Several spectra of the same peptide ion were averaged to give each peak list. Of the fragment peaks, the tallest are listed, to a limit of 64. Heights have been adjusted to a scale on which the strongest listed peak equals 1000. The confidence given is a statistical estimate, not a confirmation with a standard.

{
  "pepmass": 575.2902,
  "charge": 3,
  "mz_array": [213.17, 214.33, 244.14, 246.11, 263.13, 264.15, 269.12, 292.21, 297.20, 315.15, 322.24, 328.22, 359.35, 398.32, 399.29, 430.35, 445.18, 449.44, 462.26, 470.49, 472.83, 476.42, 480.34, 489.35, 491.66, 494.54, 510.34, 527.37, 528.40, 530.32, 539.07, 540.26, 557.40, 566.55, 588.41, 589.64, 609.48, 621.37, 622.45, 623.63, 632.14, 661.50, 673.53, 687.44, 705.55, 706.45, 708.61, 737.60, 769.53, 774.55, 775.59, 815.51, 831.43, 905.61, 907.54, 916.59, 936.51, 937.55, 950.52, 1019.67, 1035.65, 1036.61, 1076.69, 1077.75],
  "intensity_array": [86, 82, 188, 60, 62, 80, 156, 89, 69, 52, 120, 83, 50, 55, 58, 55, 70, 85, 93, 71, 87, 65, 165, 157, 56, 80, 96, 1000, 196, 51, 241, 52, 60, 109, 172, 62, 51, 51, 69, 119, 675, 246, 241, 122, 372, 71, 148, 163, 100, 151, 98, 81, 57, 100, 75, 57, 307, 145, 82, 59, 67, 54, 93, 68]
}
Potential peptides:
* ADGAM[Oxidation]DAGNML[Label:13C(6)]KPALAR	98%
Mods: oxidation on M5 and a heavy SILAC label on L11 | Elemental formula: C64[13C]6H120N22O24S2 | Theoretical neutral mass: 1722.8489 Da | Matched intensity: 47% | Protein: Chaperone protein ClpB (clpB, P63284)
Peak annotations: 527.37 -> y(5), 632.14 -> y(12)++, 705.55 -> y(13)++, 539.07 -> y(10)++, 528.40 -> y(5) isotope, 244.14 -> b(3), 774.55 -> y(7), 905.61 -> y(8), 769.53 -> y(15)++, 510.34 -> y(9)++ or y(5)-NH3, 462.26 -> b(5), 1076.69 -> y(10), 328.22 -> y(6)++, 494.54 -> y(14)+++, 297.20 -> b(4)-H2O, 1077.75 -> y(10) isotope, 246.11 -> y(2), 1019.67 -> y(9), 430.35 -> y(4), 315.15 -> b(4), 359.35 -> y(3)

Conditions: Organism of origin: Escherichia coli. Peptide fragmentation: HCD. MS2 resolution: low (0.5 m/z tolerance).